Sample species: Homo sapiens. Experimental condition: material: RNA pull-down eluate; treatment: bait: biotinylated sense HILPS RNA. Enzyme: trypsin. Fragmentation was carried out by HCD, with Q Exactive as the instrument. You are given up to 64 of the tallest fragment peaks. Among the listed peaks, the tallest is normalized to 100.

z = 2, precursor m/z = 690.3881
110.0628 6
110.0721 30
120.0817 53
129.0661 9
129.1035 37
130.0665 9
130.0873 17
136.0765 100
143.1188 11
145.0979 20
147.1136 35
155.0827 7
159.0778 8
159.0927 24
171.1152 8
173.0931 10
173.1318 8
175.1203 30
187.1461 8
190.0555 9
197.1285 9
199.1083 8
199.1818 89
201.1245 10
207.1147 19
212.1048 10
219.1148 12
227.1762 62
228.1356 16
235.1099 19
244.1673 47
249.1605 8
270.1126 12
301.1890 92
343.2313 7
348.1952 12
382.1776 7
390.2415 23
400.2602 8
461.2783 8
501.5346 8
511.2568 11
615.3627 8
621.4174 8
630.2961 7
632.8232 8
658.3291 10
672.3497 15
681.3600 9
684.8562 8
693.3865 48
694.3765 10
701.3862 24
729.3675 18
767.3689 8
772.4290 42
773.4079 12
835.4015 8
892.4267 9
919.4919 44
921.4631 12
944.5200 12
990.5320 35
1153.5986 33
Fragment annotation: [(120.0817, "F immonium"), (129.1035, "y1-H2O"), (130.0873, "y1-NH3"), (136.0765, "Y immonium"), (145.0979, "internal AT-CO"), (147.1136, "y1"), (155.0827, "internal AT-H2O"), (173.0931, "internal AT"), (197.1285, "internal VP"), (199.1818, "a2"), (201.1245, "internal TV"), (207.1147, "internal YA-CO"), (219.1148, "internal AF"), (227.1762, "b2"), (235.1099, "internal YA"), (244.1673, "y2"), (343.2313, "y3"), (348.1952, "internal LYA"), (382.1776, "internal YAF"), (390.2415, "b3"), (461.2783, "b4"), (701.3862, "y6"), (772.4290, "y7"), (919.4919, "y8"), (990.5320, "y9"), (1153.5986, "y10")]
Sequences that fit:
1) LLYAFAE[Carbamidomethyl]ATVPK, 65%
2) none of these, 35%
Observed mass: 1378.762 Da